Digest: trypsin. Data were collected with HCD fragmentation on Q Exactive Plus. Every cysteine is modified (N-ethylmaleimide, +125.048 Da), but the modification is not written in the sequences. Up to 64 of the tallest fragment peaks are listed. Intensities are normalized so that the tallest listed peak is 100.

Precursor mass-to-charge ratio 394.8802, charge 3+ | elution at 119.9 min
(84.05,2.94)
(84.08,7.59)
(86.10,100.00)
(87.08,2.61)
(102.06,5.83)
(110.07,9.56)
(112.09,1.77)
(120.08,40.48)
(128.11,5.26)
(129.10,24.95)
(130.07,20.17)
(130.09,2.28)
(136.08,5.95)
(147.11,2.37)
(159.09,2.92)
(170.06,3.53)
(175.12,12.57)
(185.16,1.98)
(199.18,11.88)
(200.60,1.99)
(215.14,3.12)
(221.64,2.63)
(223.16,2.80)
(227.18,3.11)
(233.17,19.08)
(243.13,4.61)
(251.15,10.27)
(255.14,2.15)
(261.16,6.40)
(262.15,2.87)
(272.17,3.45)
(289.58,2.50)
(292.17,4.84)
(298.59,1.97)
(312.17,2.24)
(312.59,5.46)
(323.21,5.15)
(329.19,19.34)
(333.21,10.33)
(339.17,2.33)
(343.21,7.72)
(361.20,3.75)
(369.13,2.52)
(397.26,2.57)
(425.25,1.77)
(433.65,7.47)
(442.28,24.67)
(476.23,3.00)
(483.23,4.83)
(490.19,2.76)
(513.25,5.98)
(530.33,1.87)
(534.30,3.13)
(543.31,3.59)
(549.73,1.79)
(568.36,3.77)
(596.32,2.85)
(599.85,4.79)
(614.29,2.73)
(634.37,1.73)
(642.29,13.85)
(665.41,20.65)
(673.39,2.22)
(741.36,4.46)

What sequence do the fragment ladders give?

With a charge of 3+, the precursor at m/z 394.8802 amounts to 1181.619 Da as a neutral molecule.

y ions read from the C-terminal end; the starting point is water plus a proton (19.018):
y1 175.12: +156.10 = R
y2 272.17: +97.05 = P
y3 329.19: +57.02 = G
y4 442.28: +113.09 = L/I
Between the last y ion and the whole peptide (MH+): 740.35 = a gap, left open

In the b series, reading runs from the N-terminus and begins at a proton (1.007):
b2 251.15: +250.14 = a gap, perhaps H + L/I
b4 513.25: +262.10 = a gap, perhaps D + F, or M + M
b5 642.29: +129.04 = E
b6 741.36: +99.07 = V

Result: [250.14][262.10]EVLGPR, incomplete where a mass is shown. Any L could be I.

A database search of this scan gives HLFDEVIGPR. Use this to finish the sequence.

250.14 = HL (calculated 250.143)
262.10 = FD (calculated 262.095)
Calculated mass 1181.619 Da; observed 1181.619 Da.

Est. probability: 0.99
What each peak is: {"Imm-E-H2O": 84.05, "Imm-L/I": 86.10, "Imm-E": 102.06, "Imm-H": 110.07, "Imm-R-NH3": 112.09, "Imm-F": 120.08, "y1+": 175.12, "y4++": 221.64, "a2+": 223.16, "internal-LF-CO": 233.17, "b2+": 251.15, "y2-NH3+": 255.14, "internal-LF": 261.16, "y2+": 272.17, "y3-NH3+": 312.17, "y3+": 329.19, "y4-NH3+": 425.25, "y4+": 442.28, "b4+": 513.25, "a5+": 614.29, "b5+": 642.29, "b6+": 741.36}